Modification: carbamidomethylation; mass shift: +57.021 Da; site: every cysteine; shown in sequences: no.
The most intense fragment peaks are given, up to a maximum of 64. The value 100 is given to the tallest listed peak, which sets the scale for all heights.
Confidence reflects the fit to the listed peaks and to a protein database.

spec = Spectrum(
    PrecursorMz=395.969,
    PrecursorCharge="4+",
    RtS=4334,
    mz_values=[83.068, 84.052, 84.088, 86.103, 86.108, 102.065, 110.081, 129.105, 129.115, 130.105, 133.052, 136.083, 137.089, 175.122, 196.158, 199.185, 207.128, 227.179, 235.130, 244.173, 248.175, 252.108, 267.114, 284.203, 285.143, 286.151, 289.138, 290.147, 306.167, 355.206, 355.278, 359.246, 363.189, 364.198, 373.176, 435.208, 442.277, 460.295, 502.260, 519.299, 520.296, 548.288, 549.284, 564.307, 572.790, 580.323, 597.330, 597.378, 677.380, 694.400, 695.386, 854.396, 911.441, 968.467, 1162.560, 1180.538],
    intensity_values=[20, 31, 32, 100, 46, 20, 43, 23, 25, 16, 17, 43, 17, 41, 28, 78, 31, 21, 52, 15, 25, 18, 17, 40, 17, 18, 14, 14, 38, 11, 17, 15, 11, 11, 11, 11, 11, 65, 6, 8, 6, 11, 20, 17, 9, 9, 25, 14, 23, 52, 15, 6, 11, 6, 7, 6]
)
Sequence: IIGVETGGCPHTAIR [0.99]
PTMs: only the fixed ones; Molecular formula: C67H113N21O21S; Explained intensity: 31%; Bonds covered: 8 of 14; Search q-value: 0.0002; Protein match: Urease accessory protein UreG (ureG, Q09066); Protein positions: 58-72; Measured neutral mass: 1579.847 Da; Residues the ladder does not order: V4-T6, G8-C9, P10-H11, A13-I14
Fragment matches:
ion	m/z
immonium R	129.115
y1	175.122
a2	199.185
b2	227.179
b3	284.203
y3	359.246
y4-H2O	442.277
y4	460.295
internal PHTAI	520.296
y5-NH3	580.323
y6-NH3	677.380
y6	694.400
y8	911.441
y9	968.467

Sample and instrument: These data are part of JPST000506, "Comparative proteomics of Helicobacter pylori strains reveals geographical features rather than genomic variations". The sample: organism: Helicobacter pylori. Protease for the digest: trypsin.